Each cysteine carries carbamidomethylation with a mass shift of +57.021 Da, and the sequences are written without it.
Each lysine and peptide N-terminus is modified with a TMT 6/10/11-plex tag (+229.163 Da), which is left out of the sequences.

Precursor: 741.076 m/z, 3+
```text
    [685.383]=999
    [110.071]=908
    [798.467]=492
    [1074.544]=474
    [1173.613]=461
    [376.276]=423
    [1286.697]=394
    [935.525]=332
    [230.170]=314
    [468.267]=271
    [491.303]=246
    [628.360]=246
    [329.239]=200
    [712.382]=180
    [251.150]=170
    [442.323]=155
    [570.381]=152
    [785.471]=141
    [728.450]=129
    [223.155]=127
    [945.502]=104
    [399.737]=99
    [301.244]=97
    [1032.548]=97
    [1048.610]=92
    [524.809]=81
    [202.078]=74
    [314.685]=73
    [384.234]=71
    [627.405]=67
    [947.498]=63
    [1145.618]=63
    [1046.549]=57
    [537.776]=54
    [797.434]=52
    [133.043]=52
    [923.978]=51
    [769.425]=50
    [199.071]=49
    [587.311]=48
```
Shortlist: {"VIQGTGCEVIHLGHDK": "confident, 99%"}
Mods: only the fixed ones
Molecular formula: C91[13C]8H163N25[15N]2O28S
Calculated mass: 2220.2091 Da
Matched intensity: 93%
Observed mass: 2220.206 Da
Explained peaks: 110.071 = Imm-H, 133.043 = Imm-C(cam), 223.155 = internal IH-28, 230.170 = whole tag, 251.150 = internal IH, 301.244 = a1, 314.685 = y3^2, 329.239 = b1, 376.276 = y1, 399.737 = y5^2, 442.323 = b2, 468.267 = y6^2, 491.303 = y2, 524.809 = y7^2, 570.381 = b3, 627.405 = b4, 628.360 = y3, 685.383 = y4, 712.382 = b11^2, 728.450 = b5, 785.471 = b6, 797.434 = b13^2, 798.467 = y5, 935.525 = y6, 945.502 = b7, 1046.549 = a8, 1048.610 = y7, 1074.544 = b8, 1145.618 = a9, 1173.613 = b9, 1286.697 = b10

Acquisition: Source organism: Chryseobacterium sp. P567. Experimental condition: strain: WX1; material: cells; time: 24 h; medium: doxycycline degradation medium. Protein digestion was performed with trypsin. Note that the data were acquired on Orbitrap Exploris 480 with HCD fragmentation.